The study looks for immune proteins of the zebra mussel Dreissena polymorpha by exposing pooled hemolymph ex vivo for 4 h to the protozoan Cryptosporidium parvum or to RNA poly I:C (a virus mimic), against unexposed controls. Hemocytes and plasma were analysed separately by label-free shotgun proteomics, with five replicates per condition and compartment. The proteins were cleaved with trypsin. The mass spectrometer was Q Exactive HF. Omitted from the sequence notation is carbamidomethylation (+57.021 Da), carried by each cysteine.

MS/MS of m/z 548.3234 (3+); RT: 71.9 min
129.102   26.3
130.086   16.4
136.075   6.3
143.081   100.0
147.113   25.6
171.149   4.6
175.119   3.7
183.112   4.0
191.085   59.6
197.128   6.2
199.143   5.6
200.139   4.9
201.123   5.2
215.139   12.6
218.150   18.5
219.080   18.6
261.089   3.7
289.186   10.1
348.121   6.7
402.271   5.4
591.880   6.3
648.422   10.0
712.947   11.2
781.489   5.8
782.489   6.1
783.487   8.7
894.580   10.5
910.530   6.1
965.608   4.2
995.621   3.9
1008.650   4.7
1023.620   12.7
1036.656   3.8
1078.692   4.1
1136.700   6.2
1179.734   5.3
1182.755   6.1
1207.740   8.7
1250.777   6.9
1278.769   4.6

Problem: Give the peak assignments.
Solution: 147.113 -> y1, 218.150 -> y2, 289.186 -> y3, 402.271 -> y4, 1182.755 -> y11, 591.880 -> y11++, 648.422 -> y12++, 712.947 -> y13++, 219.080 -> b2, 348.121 -> b3, 129.102 -> y1-H2O, 130.086 -> y1-NH3, 200.139 -> y2-H2O, 201.123 -> y2-NH3, 1078.692 -> y10-NH3, 191.085 -> a2, 143.081 -> internal AA, 197.128 -> internal TL-H2O, 215.139 -> internal TL, 261.089 -> internal ME

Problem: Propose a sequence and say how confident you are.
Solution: SMELSTLRPLILAAK, 99%

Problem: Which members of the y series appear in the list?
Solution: y1, y2, y3, y4, y11, y12 and y13.

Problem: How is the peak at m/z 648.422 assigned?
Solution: mz=648.422; ion=y12++; description=the last 12 residues (LSTLRPLILAAK), charge 2+